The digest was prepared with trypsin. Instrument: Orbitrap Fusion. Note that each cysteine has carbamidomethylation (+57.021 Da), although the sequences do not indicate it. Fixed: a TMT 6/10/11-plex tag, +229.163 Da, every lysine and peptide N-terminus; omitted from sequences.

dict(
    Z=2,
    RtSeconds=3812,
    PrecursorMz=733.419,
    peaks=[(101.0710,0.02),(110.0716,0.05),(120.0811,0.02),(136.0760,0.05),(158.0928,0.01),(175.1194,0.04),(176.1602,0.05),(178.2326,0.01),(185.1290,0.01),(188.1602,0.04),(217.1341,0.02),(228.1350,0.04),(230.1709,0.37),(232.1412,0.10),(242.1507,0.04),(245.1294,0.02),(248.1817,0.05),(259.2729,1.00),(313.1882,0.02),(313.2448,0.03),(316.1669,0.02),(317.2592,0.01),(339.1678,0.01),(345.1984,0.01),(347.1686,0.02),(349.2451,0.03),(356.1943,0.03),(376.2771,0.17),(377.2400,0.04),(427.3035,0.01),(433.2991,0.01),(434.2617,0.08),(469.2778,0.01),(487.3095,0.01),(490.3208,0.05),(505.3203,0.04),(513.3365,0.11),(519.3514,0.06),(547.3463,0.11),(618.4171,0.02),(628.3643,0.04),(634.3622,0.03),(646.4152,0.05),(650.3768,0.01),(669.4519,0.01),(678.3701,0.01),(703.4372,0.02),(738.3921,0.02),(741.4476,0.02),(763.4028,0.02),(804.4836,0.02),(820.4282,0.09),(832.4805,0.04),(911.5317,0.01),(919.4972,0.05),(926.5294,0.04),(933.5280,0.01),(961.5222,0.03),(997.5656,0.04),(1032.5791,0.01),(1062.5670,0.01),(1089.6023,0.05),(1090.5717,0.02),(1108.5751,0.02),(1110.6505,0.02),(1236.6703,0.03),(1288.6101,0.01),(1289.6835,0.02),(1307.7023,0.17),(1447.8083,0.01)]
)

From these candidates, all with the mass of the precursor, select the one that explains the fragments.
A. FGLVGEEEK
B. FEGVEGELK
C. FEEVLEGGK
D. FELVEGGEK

A. Count the b and y ions that match: 16 for A, 4 for B, 6 for C and 6 for D.

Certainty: near certain
Ions assigned: y1 (376.2771), y2 (505.3203), y3 (634.3622), y4 (763.4028), y5 (820.4282), y6 (919.4972), y7 (1032.5791), y8 (1089.6023), b1 (377.2400), b2 (434.2617), b3 (547.3463), b4 (646.4152), b5 (703.4372), b6 (832.4805), b7 (961.5222), b8 (1090.5717), y2-H2O (487.3095), a1 (349.2451), a3 (519.3514), a4 (618.4171), a6 (804.4836), a7 (933.5280), a8 (1062.5670), F immonium (120.0811), whole tag (230.1709)